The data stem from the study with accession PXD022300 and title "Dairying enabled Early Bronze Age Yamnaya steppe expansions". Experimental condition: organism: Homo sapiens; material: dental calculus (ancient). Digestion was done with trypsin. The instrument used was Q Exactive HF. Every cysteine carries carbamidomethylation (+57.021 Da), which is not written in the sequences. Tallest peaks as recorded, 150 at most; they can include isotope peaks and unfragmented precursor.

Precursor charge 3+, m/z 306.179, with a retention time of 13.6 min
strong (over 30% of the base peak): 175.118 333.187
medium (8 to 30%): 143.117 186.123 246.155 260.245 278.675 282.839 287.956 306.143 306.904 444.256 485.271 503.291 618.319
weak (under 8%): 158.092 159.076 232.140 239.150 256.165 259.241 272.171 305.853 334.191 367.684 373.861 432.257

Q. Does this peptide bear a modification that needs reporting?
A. No modifications to list.

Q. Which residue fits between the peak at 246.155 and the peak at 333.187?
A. The distance between the peaks is 87.032, which fits the residue mass of serine (S), 87.032.

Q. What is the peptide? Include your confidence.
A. LGKDAVSAR
Posterior probability: 0.99

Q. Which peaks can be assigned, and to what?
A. a2 (143.117); y1-NH3 (158.092); int. SA (159.076); y1 (175.118); int. GK (186.123); y2 (246.155); y3 (333.187); y3 isotope (334.191); y4 (432.257); b5 (485.271); y5 (503.291); y6 (618.319)

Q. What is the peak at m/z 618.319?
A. The identity of the m/z 618.319 peak is y6: the last 6 residues (DAVSAR), charge 1+.

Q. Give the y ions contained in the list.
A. y1, y2, y3, y4, y5 and y6.